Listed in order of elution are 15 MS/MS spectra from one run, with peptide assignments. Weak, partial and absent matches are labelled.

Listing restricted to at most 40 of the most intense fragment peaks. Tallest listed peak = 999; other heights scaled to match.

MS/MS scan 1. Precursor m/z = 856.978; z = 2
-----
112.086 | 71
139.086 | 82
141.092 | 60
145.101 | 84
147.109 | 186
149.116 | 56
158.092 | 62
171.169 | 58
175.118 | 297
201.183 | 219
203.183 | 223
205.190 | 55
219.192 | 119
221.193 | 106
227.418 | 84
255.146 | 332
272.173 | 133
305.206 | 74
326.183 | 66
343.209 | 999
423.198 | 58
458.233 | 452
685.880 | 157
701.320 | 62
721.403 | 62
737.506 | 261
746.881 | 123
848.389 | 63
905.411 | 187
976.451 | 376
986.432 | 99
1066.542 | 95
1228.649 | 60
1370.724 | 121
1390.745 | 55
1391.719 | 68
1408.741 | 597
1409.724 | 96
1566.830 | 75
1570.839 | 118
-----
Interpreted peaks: 343.21 [y3] | 458.23 [y4] | 976.45 [y10] | 255.15 [y2-NH3] | 175.12 [y1] | 737.51 [b1] | 905.41 [y9] | 685.88 [b8 2+] | 272.17 [y2] | 112.09 [imm(R-NH3)] | 326.18 [y3-NH3] | 848.39 [y8] | 721.40 [b9 2+] | 158.09 [y1-NH3] | 701.32 [y7]
Peptide matches: {"[iTRAQ8plex]-K[iTRAQ8plex]AGFAGDDAPR": "99%"}

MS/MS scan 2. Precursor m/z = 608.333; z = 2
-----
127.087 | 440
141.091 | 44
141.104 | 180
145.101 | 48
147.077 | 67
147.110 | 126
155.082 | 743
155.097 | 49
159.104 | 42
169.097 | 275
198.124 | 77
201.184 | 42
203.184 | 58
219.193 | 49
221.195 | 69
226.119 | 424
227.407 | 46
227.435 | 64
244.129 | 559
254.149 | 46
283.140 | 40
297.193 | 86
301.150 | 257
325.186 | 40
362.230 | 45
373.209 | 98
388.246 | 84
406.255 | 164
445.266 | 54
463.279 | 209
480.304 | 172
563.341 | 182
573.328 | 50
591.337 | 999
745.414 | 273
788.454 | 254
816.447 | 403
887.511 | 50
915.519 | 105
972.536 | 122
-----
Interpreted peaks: 591.34 [b3] | 155.08 [int PG] | 244.13 [y3] | 127.09 [int PG-CO] | 226.12 [y3-H2O] | 816.45 [b6] | 169.10 [int PA] | 745.41 [b5] | 301.15 [y4] | 788.45 [a6] | 463.28 [b2] | 563.34 [a3] | 406.26 [b1] | 972.54 [b8] | 915.52 [b7] | 147.08 [y2] | 445.27 [b2-H2O] | 573.33 [b3-H2O] | 254.15 [int VGP] | 325.19 [int PGAV] | 283.14 [y4-H2O]
Peptide matches: {"[iTRAQ8plex]-TGQPGAVGPAG": "99%"}

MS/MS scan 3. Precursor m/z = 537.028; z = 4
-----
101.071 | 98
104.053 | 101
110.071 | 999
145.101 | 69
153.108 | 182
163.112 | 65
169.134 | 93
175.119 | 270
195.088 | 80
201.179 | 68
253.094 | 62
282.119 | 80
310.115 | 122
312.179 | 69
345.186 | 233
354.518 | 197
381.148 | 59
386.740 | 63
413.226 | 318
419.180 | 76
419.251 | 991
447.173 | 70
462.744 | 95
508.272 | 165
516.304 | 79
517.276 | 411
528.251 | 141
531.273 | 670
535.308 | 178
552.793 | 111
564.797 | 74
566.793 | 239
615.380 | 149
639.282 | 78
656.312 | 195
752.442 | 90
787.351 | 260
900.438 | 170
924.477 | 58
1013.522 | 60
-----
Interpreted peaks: 110.07 [imm(H)] | 419.25 [b1] | 531.27 [b7 2+] | 413.23 [y3] | 175.12 [y1] | 787.35 [y6] | 566.79 [b8 2+] | 354.52 [b7 3+] | 656.31 [y5] | 900.44 [y7] | 615.38 [b3] | 528.25 [y4] | 310.12 [int HN[Deamidated]G] | 104.05 [imm(M)] | 101.07 [imm(Q)] | 462.74 [b6 2+] | 752.44 [b4] | 195.09 [int GH] | 516.30 [b2] | 639.28 [y5-NH3] | 447.17 [int HN[Deamidated]GH] | 312.18 [y2] | 253.09 [int HN[Deamidated]] | 1013.52 [y8] | 924.48 [b6]
Peptide matches: {"[iTRAQ8plex]-NPVHN[Deamidated]GHALLMQDTHR": "95%"}

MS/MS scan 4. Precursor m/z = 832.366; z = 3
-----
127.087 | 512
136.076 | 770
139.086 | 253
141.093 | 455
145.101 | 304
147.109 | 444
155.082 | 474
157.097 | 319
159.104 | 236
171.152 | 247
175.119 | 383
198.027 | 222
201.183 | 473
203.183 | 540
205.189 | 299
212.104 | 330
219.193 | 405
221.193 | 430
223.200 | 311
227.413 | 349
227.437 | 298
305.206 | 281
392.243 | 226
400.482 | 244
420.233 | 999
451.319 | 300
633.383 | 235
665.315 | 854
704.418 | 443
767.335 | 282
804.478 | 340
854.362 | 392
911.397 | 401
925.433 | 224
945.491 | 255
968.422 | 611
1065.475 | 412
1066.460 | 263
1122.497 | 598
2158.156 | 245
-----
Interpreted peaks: 420.23 [b1] | 665.32 [b4] | 136.08 [imm(Y)] | 968.42 [y12] | 1122.50 [y14] | 1065.48 [y13] | 911.40 [y11] | 854.36 [y10] | 175.12 [y1] | 212.10 [int GGP] | 767.34 [y9] | 392.24 [a1] | 925.43 [b6]
Peptide matches: {"[iTRAQ8plex]-N[Deamidated]MGGPYGGGNYGPGGSGGSGGYGGR": "90%"}

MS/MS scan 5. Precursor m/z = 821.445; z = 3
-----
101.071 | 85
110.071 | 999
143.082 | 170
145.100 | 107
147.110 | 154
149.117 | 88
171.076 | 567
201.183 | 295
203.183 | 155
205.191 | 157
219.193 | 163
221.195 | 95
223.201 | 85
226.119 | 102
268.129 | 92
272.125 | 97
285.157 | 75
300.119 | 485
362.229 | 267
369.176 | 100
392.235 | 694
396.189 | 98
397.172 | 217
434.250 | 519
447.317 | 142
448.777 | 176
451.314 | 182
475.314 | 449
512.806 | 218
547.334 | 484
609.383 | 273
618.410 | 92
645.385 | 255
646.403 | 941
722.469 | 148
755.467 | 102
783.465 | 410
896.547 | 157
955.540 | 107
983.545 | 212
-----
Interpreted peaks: 110.07 [imm(H)] | 646.40 [b3] | 392.24 [b4 2+] | 434.25 [b1] | 547.33 [b2] | 783.47 [b4] | 609.38 [y3] | 512.81 [b6 2+] | 451.31 [y1] | 448.78 [b5 2+] | 896.55 [b5] | 722.47 [y4] | 755.47 [a4] | 618.41 [a3] | 101.07 [imm(Q)]
Peptide matches: {"[iTRAQ8plex]-EIVHIQAGQC[Carbamidomethyl]GN[Deamidated]QIGTK[iTRAQ8plex]": "50%", "[iTRAQ8plex]-EIVHIQAGQ[Deamidated]C[Carbamidomethyl]GNQIGTK[iTRAQ8plex]": "20%", "[iTRAQ8plex]-EIVHIQAGQC[Carbamidomethyl]GNQ[Deamidated]IGTK[iTRAQ8plex]": "15%", "[iTRAQ8plex]-EIVHIQAGQC[Carbamidomethyl]GNQIGTK[iTRAQ8plex] isolated at M+1": "5%"}

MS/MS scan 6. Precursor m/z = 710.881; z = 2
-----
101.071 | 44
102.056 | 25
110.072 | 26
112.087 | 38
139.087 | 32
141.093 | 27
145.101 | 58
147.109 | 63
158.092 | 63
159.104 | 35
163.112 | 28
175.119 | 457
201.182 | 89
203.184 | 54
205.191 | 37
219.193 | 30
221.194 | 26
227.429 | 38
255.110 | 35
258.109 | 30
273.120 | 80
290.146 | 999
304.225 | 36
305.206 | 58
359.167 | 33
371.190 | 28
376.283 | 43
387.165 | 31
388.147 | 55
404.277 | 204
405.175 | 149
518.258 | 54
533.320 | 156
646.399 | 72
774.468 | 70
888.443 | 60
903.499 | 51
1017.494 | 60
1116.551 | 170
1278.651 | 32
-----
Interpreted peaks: 290.15 [y2] | 175.12 [y1] | 404.28 [b1] | 533.32 [b2] | 405.18 [y3] | 273.12 [y2-NH3] | 646.40 [b3] | 774.47 [b4] | 158.09 [y1-NH3] | 888.44 [y7] | 1017.49 [y8] | 388.15 [y3-NH3] | 518.26 [y4] | 903.50 [b5] | 101.07 [imm(Q)] | 376.28 [a1] | 112.09 [imm(R-NH3)] | 387.17 [y3-H2O] | 258.11 [int QE] | 371.19 [int ELQ] | 102.06 [imm(E)]
Peptide matches: {"[iTRAQ8plex]-VELQELN[Deamidated]DR": "99%"}

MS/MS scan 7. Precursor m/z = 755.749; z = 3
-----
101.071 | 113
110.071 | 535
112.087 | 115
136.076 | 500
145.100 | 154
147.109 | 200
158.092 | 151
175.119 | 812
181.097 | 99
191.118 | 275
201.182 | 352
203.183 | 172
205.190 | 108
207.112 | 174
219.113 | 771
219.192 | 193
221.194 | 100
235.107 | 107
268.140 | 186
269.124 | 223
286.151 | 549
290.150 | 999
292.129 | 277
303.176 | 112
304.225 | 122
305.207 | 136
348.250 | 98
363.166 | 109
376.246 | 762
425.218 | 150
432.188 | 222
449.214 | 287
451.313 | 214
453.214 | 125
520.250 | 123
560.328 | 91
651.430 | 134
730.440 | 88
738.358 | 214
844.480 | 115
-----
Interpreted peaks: 376.25 [b1] | 110.07 [imm(H)] | 451.31 [y1] | 651.43 [y3] | 844.48 [b6] | 348.25 [a1] | 560.33 [b3] | 730.44 [b5]
Peptide matches: {"[iTRAQ8plex]-APSVANVGSHC[Carbamidomethyl]DLSLK[iTRAQ8plex] isolated at M+2": "65%"}

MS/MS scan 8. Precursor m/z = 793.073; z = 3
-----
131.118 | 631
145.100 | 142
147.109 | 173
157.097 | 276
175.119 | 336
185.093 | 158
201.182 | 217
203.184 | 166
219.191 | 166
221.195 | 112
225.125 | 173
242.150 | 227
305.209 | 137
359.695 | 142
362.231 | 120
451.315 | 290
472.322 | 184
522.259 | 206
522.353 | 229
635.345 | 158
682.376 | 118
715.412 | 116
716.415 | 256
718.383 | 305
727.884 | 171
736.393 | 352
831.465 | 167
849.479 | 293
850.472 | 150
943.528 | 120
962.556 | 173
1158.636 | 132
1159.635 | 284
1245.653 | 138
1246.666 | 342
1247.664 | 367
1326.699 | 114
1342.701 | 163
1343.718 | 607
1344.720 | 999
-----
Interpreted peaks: 736.39 [b4] | 718.38 [b4-H2O] | 849.48 [b5] | 451.32 [y1] | 522.35 [y2] | 522.26 [b2] | 962.56 [b6] | 831.47 [b5-H2O] | 635.35 [b3] | 305.21 [intact tag] | 362.23 [b1] | 682.38 [y3]
Peptide matches: {"[iTRAQ8plex]-GC[Carbamidomethyl]ITIIGGGDTATC[Propionamide]C[Carbamidomethyl]AK[iTRAQ8plex]": "65%"}

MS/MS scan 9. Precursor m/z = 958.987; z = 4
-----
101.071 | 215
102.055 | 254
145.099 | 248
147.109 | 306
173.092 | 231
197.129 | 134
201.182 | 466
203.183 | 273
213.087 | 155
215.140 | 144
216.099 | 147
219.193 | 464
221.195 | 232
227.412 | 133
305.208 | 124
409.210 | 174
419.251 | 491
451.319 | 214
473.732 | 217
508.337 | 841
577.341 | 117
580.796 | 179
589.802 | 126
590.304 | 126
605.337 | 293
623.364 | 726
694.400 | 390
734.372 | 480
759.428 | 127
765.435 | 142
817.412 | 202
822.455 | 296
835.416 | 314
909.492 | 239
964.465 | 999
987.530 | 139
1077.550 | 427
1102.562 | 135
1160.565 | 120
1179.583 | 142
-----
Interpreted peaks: 964.47 [b5] | 508.34 [y2] | 623.36 [y3] | 419.25 [b1] | 734.37 [b3] | 1077.55 [b6] | 694.40 [y4] | 835.42 [b4] | 822.46 [y6] | 605.34 [b2] | 102.06 [imm(E)] | 909.49 [y7] | 173.09 [int TA] | 101.07 [imm(Q)] | 451.32 [y1] | 817.41 [b4-H2O] | 213.09 [int PD] | 216.10 [int SGA] | 215.14 [int IT] | 765.44 [y5] | 197.13 [int IT-H2O] | 759.43 [int PDGGK[iTRAQ8plex]] | 577.34 [a2]
Peptide matches: {"[iTRAQ8plex]-NWETEITAQPDGGK[iTRAQ8plex]VENC[Carbamidomethyl]ATLSGAAN[Deamidated]GK[iTRAQ8plex] isolated at M+1": "90%"}

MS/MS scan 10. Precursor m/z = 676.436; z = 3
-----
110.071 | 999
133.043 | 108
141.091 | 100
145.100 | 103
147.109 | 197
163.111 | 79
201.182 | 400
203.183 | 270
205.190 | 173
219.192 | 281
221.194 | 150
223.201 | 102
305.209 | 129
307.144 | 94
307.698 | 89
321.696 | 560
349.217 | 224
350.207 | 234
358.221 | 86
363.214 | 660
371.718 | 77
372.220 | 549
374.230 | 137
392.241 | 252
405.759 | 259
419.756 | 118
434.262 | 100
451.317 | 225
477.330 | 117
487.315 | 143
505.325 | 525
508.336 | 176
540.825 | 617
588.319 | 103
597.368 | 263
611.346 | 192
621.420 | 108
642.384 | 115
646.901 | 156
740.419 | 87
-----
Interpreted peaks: 540.83 [b4 2+] | 597.37 [b5 2+] | 451.32 [y1] | 508.34 [y2] | 646.90 [b6 2+] | 305.21 [intact tag] | 621.42 [y3]
Peptide matches: {"[iTRAQ8plex]-EK[iTRAQ8plex]VDLVLLGK[iTRAQ8plex] isolated at M+1": "99%"}

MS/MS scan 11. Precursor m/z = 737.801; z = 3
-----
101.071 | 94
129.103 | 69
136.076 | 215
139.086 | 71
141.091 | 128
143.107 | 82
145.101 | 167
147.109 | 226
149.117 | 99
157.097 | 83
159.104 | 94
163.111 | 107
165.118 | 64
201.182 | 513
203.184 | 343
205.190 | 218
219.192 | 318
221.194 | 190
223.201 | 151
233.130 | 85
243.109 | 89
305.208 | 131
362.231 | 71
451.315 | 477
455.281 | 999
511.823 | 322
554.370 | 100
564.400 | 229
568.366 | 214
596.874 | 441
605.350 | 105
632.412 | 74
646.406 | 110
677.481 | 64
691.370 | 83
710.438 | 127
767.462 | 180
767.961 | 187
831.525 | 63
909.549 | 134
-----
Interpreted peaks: 455.28 [b3 2+] | 451.32 [y1] | 596.87 [b6 2+] | 511.82 [b4 2+] | 564.40 [y2] | 568.37 [b5 2+] | 767.96 [b9 2+ M+1] | 767.46 [b9 2+] | 909.55 [b3] | 305.21 [intact tag] | 710.44 [b8 2+] | 646.41 [b7 2+] | 101.07 [imm(Q)] | 243.11 [int QN] | 157.10 [int GV] | 362.23 [b1] | 129.10 [int GV-CO] | 677.48 [y3]
Peptide matches: {"[iTRAQ8plex]-GK[iTRAQ8plex]DLIGVQNLLK[iTRAQ8plex] isolated at M+1": "95%", "[iTRAQ8plex]-GK[iTRAQ8plex]DLIGVQN[Deamidated]LLK[iTRAQ8plex]": "5%"}

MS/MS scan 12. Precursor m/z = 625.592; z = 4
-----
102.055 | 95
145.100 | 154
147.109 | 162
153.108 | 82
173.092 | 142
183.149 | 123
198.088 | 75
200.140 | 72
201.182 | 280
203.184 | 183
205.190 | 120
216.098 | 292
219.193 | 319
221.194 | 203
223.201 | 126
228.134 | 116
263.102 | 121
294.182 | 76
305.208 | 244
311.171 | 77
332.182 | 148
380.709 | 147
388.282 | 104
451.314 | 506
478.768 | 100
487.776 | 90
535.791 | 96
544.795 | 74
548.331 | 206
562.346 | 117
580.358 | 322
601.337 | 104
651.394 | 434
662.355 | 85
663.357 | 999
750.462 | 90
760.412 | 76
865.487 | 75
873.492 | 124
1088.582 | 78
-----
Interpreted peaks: 663.36 [b3] | 451.31 [y1] | 651.39 [y3] | 580.36 [y2] | 216.10 [int TN] | 305.21 [intact tag] | 548.33 [b2] | 332.18 [b3 2+] | 380.71 [b4 2+] | 173.09 [int TA] | 873.49 [b5] | 263.10 [int FD] | 562.35 [y2-H2O] | 228.13 [int NL] | 601.34 [b8 2+] | 478.77 [b6-H2O 2+] | 535.79 [b7-H2O 2+] | 102.06 [imm(E)] | 487.78 [b6 2+] | 750.46 [y4] | 1088.58 [b7] | 760.41 [b4] | 198.09 [int TN-H2O] | 865.49 [y5] | 544.80 [b7 2+] | 200.14 [int NL-CO]
Peptide matches: {"K[iTRAQ8plex]DDPLTNLNTAFDVAEK[iTRAQ8plex]": "85%", "[iTRAQ8plex]-KDDPLTNLNTAFDVAEK[iTRAQ8plex]": "15%"}

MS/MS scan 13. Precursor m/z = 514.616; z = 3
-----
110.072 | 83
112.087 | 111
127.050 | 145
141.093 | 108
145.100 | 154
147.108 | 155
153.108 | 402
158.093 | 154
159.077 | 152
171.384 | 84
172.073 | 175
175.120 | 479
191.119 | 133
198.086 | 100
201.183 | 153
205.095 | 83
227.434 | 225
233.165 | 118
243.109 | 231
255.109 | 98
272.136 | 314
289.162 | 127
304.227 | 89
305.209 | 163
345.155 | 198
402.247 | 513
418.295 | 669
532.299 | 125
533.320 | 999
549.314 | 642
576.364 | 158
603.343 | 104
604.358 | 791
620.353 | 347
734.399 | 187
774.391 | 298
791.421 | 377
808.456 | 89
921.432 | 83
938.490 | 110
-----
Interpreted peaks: 533.32 [b2] | 604.36 [b3] | 418.30 [b1] | 549.31 [y4] | 402.25 [y3] | 175.12 [y1] | 791.42 [y7] | 620.35 [y5] | 272.14 [y2-NH3] | 774.39 [y7-NH3] | 243.11 [int GNA] | 734.40 [y6] | 172.07 [int GN] | 576.36 [a3] | 158.09 [y1-NH3] | 289.16 [y2] | 112.09 [imm(R-NH3)] | 938.49 [y8] | 808.46 [b5]
Peptide matches: {"[iTRAQ8plex]-LN[Deamidated]AFGNAFLNR": "99%"}

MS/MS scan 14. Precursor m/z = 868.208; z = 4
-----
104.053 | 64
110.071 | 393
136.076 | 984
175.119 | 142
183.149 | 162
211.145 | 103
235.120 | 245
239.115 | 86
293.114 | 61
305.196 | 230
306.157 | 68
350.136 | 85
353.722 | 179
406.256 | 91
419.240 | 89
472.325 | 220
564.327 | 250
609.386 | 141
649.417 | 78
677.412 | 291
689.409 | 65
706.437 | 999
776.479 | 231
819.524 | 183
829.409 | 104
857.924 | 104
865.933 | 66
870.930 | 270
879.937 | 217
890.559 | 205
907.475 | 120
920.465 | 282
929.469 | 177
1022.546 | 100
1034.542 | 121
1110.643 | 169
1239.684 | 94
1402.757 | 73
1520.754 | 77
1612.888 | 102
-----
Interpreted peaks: 706.44 [y6] | 136.08 [imm(Y)] | 110.07 [imm(H)] | 677.41 [b4] | 920.47 [b16-H2O 2+] | 870.93 [b15-H2O 2+] | 564.33 [b3] | 235.12 [int PH] | 776.48 [b5] | 305.20 [y5 2+] | 472.33 [y4] | 879.94 [b15 2+] | 890.56 [y8] | 819.52 [y7] | 353.72 [y6 2+] | 929.47 [b16 2+] | 1110.64 [y10] | 183.15 [int PI-CO] | 175.12 [y1] | 609.39 [y5] | 1034.54 [b18 2+] | 829.41 [b14 2+] | 211.15 [int PI] | 1612.89 [y14] | 1022.55 [b7] | 1239.68 [y11] | 406.26 [b1] | 419.24 [int ALPH] | 239.12 [int HT] | 350.14 [int YEG] | 649.42 [a4] | 1520.75 [b13] | 1402.76 [y12] | 306.16 [int PHA] | 689.41 [y6-NH3] | 104.05 [imm(M)] | 293.11 [int YE]
Peptide matches: {"[iTRAQ8plex]-TTGIVMDSGDGVT[Dehydrated]HTVPIYEGYALPHAILR": "35%", "[iTRAQ8plex]-TTGIVMDS[Dehydrated]GDGVTHTVPIYEGYALPHAILR": "25%", "[iTRAQ8plex]-TTGIVMDSGD[Dehydrated]GVTHTVPIYEGYALPHAILR": "20%", "[iTRAQ8plex]-TTGIVMDSGDGVTHT[Dehydrated]VPIYEGYALPHAILR": "5%"}

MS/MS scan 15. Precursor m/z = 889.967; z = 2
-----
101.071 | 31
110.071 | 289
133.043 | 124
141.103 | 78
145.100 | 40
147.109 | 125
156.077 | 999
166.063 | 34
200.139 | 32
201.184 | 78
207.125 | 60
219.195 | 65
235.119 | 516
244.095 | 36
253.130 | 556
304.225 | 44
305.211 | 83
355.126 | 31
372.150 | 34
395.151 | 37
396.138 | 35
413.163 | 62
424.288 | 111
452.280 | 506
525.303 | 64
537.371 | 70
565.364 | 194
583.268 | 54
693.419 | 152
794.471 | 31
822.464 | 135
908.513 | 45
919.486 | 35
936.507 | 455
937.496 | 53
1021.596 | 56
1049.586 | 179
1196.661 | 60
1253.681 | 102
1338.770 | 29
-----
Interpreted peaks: 156.08 [y1] | 253.13 [y2] | 235.12 [y2-H2O] | 452.28 [b1] | 936.51 [b5] | 110.07 [imm(H)] | 565.36 [b2] | 1049.59 [b6] | 693.42 [b3] | 822.46 [b4] | 133.04 [imm(C(cam))] | 424.29 [a1] | 1253.68 [b8] | 305.21 [intact tag] | 537.37 [a2] | 413.16 [y3] | 1196.66 [b7] | 1021.60 [a6] | 583.27 [y5] | 908.51 [a5] | 395.15 [y3-H2O] | 919.49 [b5-NH3] | 372.15 [int QEN] | 101.07 [imm(Q)] | 794.47 [a4]
Peptide matches: {"[iTRAQ8plex]-FIQENIFGIC[Carbamidomethyl]PH": "99%"}

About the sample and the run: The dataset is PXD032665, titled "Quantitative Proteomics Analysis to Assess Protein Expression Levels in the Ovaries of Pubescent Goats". The biological source of the sample is Capra hircus. The peptides result from digestion with trypsin. The peptides were measured on Q Exactive HF.